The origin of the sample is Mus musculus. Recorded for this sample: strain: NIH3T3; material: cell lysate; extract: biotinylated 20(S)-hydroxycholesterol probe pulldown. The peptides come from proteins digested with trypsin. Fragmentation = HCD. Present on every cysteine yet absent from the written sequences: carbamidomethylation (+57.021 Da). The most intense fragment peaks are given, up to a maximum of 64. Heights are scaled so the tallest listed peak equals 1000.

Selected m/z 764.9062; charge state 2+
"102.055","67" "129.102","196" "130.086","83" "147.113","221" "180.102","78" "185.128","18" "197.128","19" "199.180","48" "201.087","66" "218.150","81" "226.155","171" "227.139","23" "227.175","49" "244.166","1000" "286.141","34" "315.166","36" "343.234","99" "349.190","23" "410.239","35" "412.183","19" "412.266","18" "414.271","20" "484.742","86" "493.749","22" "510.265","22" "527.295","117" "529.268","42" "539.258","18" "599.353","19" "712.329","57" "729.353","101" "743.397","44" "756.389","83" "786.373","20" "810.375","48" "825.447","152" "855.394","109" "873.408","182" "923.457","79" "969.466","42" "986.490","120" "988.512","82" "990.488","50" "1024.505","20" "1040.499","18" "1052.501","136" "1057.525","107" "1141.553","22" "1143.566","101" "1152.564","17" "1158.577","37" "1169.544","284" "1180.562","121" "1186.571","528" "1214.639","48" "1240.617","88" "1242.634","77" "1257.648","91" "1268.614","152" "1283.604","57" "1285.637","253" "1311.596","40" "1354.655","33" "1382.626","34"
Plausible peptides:
* [+43.0058]-RLVDSDGSLAEVPK 65%
* something unlisted 35%
Precursor neutral mass: 1527.798 Da
Fragment annotation: 147.11 y1, 244.17 y2, 343.23 y3, 412.27 b3, 527.30 b4, 729.35 b6, 786.37 b7, 873.41 b8, 986.49 b9, 493.75 b9^2, 1057.53 b10, 529.27 b10^2, 1186.57 b11, 1285.64 b12, 129.10 y1-18, 130.09 y1-17, 226.16 y2-18, 227.14 y2-17, 510.27 b4-17, 712.33 b6-17, 855.39 b8-18, 969.47 b9-17, 484.74 b9-18^2, 1040.50 b10-17, 1169.54 b11-17, 1268.61 b12-17, 1158.58 a11, 1257.65 a12, 756.39 prec-17^2, 185.13 int LA, 197.13 int VP, 201.09 int AE, 102.06 imm. E